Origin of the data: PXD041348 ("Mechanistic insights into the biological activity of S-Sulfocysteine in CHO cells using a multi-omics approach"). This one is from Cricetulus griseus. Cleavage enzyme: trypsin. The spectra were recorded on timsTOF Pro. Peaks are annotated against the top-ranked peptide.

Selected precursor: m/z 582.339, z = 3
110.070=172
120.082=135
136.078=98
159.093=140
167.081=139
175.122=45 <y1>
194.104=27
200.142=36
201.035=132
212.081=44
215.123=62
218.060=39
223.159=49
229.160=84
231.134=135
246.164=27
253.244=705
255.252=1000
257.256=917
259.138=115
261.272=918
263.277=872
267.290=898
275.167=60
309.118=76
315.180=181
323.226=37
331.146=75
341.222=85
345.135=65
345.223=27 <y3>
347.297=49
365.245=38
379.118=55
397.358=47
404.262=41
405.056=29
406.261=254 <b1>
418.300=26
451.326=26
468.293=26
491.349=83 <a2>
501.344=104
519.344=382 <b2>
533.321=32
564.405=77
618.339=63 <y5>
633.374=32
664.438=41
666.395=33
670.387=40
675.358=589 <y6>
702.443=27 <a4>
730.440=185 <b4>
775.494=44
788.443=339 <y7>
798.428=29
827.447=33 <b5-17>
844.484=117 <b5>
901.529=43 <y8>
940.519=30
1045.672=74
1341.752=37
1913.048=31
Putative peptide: [+304.2071]-TIPNNLIGC[+57.0215]IIGR 99%
Modifications: a TMTpro tag on the N-terminus and carbamidomethylation on C9 | Molecular formula: C70[13C]7H134N20[15N]2O21S | Matched intensity: 21% | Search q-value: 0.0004 | Source protein: Poly(rC)-binding protein 1 (Pcbp1, G3HXL1) | Precursor neutral mass: 1743.995 Da